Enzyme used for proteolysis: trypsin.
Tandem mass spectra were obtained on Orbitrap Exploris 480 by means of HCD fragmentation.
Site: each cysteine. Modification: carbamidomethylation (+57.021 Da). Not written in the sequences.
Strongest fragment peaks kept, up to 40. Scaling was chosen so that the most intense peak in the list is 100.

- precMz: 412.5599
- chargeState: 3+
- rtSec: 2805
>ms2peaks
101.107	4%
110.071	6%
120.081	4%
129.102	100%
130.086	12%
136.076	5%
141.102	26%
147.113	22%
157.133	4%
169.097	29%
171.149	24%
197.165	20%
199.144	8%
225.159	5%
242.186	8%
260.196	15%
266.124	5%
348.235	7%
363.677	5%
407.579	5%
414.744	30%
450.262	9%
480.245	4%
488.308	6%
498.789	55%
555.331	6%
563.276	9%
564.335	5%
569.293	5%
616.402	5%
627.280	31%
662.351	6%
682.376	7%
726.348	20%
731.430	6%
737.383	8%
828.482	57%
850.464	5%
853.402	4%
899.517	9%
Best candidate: EIKDNFLDLK picked at isotope +1, 75%
Peak identities: imm K at 101.107, imm F at 120.081, y1-H2O at 129.102, y1-NH3 at 130.086, y1 at 147.113, y2-H2O at 242.186, y2 at 260.196, y4 at 488.308